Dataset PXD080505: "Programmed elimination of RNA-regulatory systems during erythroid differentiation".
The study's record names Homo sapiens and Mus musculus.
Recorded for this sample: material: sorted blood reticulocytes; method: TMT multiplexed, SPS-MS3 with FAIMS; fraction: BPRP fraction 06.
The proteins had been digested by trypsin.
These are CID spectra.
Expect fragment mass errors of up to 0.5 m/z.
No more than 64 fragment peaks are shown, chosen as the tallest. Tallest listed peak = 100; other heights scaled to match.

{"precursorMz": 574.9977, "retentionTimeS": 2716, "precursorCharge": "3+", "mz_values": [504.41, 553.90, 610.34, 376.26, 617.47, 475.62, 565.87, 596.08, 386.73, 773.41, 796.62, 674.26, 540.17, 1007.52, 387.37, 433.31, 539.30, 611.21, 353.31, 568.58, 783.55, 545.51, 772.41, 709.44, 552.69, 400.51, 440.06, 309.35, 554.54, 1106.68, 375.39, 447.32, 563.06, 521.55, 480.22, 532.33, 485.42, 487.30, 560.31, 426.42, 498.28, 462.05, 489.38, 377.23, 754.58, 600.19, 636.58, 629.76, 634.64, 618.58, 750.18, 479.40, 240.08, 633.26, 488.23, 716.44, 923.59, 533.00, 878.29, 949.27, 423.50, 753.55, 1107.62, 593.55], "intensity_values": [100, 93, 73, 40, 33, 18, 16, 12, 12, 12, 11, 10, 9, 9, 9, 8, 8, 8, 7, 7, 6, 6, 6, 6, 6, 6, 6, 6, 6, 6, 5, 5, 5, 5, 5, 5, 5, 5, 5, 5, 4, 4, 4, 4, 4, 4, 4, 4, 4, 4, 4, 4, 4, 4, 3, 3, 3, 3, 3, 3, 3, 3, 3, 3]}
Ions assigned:
376.26: y1+ +K(+229.16)
504.41: y2+ +Q
617.47: y3+ +L
716.44: y4+ +V
423.50: y5++ +E
1007.52: b7+
1106.68: b8+ +V
553.90: b8++
610.34: b9++ +L
674.26: b10++ +Q
498.28: b3-H2O+
377.23: y1+ 13C
618.58: y3+ 13C
1107.62: b8+ 13C
Putative IDs:
#1 (+229.16)-AQSYAQEVLQK(+229.16)	firm
Modified residues: a TMT 6/10/11-plex tag on the N-terminus and a TMT 6/10/11-plex tag on K11; Formula: C71[13C]8H129N17[15N]2O23; Mass error: -0.3 ppm; Protein match: Lactosylceramide alpha-2,3-sialyltransferase (St3gal5, O88829); Protein's organism: Mus musculus; Observed mass: 1721.971 Da; Order not shown by the fragments: A1-Q6